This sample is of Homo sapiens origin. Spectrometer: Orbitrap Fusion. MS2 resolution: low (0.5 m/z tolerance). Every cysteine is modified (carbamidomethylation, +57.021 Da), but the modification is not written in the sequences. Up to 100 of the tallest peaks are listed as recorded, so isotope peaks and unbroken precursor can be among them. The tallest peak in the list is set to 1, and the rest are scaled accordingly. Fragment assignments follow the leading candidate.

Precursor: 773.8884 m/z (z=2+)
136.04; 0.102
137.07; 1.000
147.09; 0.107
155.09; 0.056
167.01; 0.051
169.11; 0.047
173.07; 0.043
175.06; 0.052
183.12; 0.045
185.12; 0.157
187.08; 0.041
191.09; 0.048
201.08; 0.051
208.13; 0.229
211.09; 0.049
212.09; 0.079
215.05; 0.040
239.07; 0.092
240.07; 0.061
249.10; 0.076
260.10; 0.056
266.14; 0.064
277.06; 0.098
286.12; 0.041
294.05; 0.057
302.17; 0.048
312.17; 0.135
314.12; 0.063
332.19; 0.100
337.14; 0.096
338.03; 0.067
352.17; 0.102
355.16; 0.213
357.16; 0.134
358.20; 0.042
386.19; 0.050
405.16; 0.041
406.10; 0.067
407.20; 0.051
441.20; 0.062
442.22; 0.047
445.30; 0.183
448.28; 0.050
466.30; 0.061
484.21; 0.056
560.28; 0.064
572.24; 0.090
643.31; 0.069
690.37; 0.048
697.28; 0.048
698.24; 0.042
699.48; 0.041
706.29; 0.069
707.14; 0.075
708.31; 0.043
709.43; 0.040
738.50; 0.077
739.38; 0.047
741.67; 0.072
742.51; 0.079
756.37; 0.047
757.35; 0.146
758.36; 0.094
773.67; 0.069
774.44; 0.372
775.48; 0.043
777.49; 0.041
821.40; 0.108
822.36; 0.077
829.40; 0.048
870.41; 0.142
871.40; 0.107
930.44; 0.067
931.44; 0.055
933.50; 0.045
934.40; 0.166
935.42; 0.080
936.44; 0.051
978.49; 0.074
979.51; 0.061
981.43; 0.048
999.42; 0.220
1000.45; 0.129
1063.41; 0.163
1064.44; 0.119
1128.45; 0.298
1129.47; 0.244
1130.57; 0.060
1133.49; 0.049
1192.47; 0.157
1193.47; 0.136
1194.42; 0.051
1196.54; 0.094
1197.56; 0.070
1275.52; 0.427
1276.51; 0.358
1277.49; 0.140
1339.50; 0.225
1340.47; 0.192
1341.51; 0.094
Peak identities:
| m/z | ion |
|---|---|
| 185.12 | y1 |
| 332.19 | y2 |
| 445.30 | y3 |
| 560.28 | y4 |
| 707.14 | y5 |
| 821.40 | y6 |
| 934.40 | y7 |
| 1063.41 | y8 |
| 1192.47 | y9 |
| 1339.50 | y10 |
| 208.13 | b2 |
| 355.16 | b3 |
| 484.21 | b4 |
| 167.01 | y1-18 |
| 314.12 | y2-18 |
| 191.09 | b2-17 |
| 337.14 | b3-18 |
| 466.30 | b4-18 |
| 935.42 | y7 13C |
| 1064.44 | y8 13C |
| 1193.47 | y9 13C |
| 1340.47 | y10 13C |
Best hit: AK[+8.0142]FEELNM[+15.9949]DLFR[+10.0083] (almost certain)
Modifications: a heavy SILAC label on K2, oxidation on M8 and a heavy SILAC label on R12; Molecular formula: C56[13C]12H105N11[15N]6O21S; Calculated monoisotopic mass: 1545.7616 Da; Error: +0.4 ppm; Bond coverage: 10 of 11; Source protein: Endoplasmic reticulum chaperone BiP (HSPA5, P11021); Protein's organism: Homo sapiens; Precursor neutral mass: 1545.762 Da